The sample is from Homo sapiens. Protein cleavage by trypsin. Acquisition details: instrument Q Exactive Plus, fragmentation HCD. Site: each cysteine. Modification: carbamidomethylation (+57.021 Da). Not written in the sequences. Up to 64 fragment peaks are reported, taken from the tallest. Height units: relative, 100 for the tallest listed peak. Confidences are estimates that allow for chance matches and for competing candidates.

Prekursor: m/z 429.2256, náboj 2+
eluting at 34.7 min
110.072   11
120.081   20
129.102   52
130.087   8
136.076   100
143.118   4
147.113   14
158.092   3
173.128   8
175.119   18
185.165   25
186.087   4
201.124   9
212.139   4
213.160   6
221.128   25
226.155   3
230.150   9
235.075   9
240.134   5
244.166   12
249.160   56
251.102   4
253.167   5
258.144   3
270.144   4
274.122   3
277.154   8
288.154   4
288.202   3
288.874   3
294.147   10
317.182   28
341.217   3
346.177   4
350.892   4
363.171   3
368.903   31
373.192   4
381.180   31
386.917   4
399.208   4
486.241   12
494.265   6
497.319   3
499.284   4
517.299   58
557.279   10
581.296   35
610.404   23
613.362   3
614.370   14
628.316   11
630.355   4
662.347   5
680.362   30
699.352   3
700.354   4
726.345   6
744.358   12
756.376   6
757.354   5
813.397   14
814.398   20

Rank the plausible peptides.
IYSISM[Oxidation]K [99%]

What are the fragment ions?
129.102 y1-H2O; 130.087 y1-NH3; 136.076 imm. Y; 147.113 y1; 230.150 y2-CH4SO; 249.160 a2; 270.144 internal SIS-H2O; 277.154 b2; 288.154 internal SIS; 294.147 y2; 317.182 y3-CH4SO; 346.177 b3-H2O; 363.171 y3-H2O; 381.180 y3; 494.265 y4; 517.299 y5-CH4SO; 581.296 y5; 680.362 y6-CH4SO; 726.345 y6-H2O; 744.358 y6

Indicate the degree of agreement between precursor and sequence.
Computed m/z 429.2255, giving +0.2 ppm error.